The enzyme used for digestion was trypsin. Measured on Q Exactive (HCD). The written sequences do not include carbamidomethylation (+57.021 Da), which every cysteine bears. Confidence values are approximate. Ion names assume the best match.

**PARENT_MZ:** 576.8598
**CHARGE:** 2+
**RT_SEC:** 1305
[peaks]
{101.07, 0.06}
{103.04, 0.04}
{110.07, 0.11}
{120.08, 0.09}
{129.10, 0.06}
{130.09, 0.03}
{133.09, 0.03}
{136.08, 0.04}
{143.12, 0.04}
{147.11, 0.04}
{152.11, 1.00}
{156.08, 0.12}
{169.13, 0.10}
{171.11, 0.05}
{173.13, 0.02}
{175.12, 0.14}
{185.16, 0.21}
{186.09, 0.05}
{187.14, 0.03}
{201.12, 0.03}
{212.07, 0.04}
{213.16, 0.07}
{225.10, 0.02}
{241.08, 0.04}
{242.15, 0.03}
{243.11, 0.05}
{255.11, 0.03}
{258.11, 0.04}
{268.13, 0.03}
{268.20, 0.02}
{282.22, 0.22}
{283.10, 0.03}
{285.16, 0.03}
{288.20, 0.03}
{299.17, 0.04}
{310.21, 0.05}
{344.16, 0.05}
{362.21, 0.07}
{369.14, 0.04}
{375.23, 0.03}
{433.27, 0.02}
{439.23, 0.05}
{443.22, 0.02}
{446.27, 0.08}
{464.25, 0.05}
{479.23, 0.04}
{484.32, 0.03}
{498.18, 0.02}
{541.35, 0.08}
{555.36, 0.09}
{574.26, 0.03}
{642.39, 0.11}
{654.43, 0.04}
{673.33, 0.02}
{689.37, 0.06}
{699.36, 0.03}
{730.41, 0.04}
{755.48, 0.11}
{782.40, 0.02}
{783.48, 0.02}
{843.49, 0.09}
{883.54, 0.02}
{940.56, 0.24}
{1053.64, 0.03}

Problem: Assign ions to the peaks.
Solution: y_1 = 175.12, y_3 = 375.23, y_4 = 446.27, y_5 = 642.39, y_6 = 755.48, y_7 = 883.54, y_8 = 940.56, y_9 = 1053.64, b_2 = 213.16, y_7-H2O^2+ = 433.27, a_2 = 185.16, internal-LGQ = 299.17, immonium Q = 101.07

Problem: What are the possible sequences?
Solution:
#1 VLGQLK(cr)ATVR - 0.99

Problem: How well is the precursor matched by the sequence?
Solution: Referenced to the computed m/z of 576.8586, the error is +2.1 ppm.

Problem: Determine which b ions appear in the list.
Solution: b2.